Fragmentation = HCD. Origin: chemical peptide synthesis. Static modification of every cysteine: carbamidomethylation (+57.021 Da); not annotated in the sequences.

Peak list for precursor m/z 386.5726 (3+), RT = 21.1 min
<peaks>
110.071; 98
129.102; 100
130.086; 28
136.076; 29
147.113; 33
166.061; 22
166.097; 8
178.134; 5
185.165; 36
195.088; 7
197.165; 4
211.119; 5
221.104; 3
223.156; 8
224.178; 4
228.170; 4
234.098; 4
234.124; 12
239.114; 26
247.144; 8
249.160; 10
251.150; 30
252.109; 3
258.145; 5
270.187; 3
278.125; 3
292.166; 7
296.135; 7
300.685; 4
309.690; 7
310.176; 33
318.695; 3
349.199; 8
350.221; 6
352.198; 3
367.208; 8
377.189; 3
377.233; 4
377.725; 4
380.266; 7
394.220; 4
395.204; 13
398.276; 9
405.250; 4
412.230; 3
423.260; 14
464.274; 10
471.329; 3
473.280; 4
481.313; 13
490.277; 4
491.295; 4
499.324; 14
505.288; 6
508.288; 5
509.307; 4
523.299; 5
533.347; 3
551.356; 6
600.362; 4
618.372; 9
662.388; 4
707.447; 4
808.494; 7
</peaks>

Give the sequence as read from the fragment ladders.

A precursor at m/z 386.5726 with charge 3+ means a neutral mass of 1156.696 Da.

In the y series, reading runs from the C-terminus and begins at water plus a proton (19.018):
y1 147.113: +128.095 = K
y2 310.176: +163.063 = Y
y3 423.260: +113.084 = L/I
y4 551.356: +128.096 = K
y 707.447: +156.091 = a gap that fits R, or G + V (order open)
y 808.494: +101.047 = T
Last y ion to MH+: 349.21 = an open gap

The b series is read from the N-terminus and starts from a proton (1.007):
b 350.221: +349.214 = an open gap
b 508.288: +158.067 = a gap that fits A + S, or G + T (order open)

Given the precursor mass, the b ion at 508.288 and the y ion at 707.447 break bonds that are 57.02 apart: G
Given the precursor mass, the b ion at 508.288 and the y ion at 551.356 break bonds that are 99.07 apart: V

That gives [349.214 Da]TGVKLYK; these steps do not settle the rest. Each L may be isoleucine.

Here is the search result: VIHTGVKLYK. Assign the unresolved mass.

Gap 349.214 -> VIH (349.211)
The peptide's calculated mass is 1156.697 Da.

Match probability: 99%
Ion assignments: H immonium at 110.07, y1-H2O at 129.10, y1-NH3 at 130.09, Y immonium at 136.08, y1 at 147.11, a2 at 185.17, int. HT-CO at 211.12, int. HT-H2O at 221.10, int. IH-CO at 223.16, int. VK at 228.17, int. HT at 239.11, int. IH at 251.15, int. TGV at 258.15, int. HTG-H2O at 278.13, y2-H2O at 292.17, int. HTG at 296.14, y2 at 310.18, b3 at 350.22, int. IHT at 352.20, int. HTGV at 395.20, int. GVKL at 398.28, y3-H2O at 405.25, y3 at 423.26, y8-H2O^2 at 464.27, y8^2 at 473.28, b5-H2O at 490.28, b5 at 508.29, y4-H2O at 533.35, y4 at 551.36, y6 at 707.45, y7 at 808.49